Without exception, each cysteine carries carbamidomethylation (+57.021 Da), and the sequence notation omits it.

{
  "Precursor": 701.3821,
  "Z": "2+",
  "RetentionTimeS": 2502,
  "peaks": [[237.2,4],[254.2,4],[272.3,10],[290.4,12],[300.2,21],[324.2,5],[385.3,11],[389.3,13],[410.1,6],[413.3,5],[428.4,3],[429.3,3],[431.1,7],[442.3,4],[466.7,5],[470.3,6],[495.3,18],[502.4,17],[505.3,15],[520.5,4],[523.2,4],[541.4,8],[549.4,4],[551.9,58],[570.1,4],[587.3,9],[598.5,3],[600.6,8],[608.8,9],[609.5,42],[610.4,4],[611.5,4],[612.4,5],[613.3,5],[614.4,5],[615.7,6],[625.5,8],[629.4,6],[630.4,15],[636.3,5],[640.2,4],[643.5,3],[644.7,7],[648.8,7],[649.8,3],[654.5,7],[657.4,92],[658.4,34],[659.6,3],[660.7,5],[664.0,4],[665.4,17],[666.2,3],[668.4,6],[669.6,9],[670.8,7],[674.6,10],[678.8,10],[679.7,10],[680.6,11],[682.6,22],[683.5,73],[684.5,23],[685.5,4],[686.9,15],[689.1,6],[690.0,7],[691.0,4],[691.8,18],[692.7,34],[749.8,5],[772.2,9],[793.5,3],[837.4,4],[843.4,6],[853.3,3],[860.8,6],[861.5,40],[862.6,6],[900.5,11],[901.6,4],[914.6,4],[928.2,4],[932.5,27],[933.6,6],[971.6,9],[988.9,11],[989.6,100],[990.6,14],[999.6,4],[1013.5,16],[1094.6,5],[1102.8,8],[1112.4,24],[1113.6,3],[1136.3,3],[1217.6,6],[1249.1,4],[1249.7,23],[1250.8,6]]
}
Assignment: LADIGACAQIVHK[Label:13C(6)] (high, 99%)
Mods: a heavy SILAC label on K13
Chemical formula: C54[13C]6H102N18O18S
Theoretical neutral mass: 1400.7541 Da
Precursor mass error: -3.2 ppm
Intensity explained: 47%
Cleavages seen: 10 of 12
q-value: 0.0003
Protein match: Cystathionine gamma-lyase (Cth, Q8VCN5)
Residues: 165-177
Species: Mus musculus
Precursor neutral mass: 1400.750 Da
Peaks accounted for: 272.3 is a3 or y2-H2O | 290.4 is y2 | 300.2 is b3 | 385.3 is a4 | 389.3 is y3 | 413.3 is b4 | 442.3 is a5 | 470.3 is b5 | 495.3 is y9++ | 502.4 is y4 | 523.2 is b6-H2O | 541.4 is b6 | 551.9 is y10++ | 609.5 is y11++ | 612.4 is y5-H2O | 625.5 is b12++ | 630.4 is y5 | 692.7 is prec-H2O++ | 861.5 is y7 | 862.6 is y7 isotope | 900.5 is b9 | 901.6 is b9 isotope | 914.6 is y8-H2O | 932.5 is y8 | 933.6 is y8 isotope | 971.6 is y9-H2O | 989.6 is y9 | 990.6 is y9 isotope | 1013.5 is b10 | 1094.6 is b11-H2O | 1217.6 is y11 | 1249.7 is b12 | 1250.8 is b12 isotope

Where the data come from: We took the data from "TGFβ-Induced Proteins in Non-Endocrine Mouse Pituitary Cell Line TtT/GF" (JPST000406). Sampled organism(s): Mus musculus. Proteins were subjected to digestion with trypsin. Data were collected on LTQ Orbitrap. Fragment masses are of low resolution, good to about 0.5 m/z.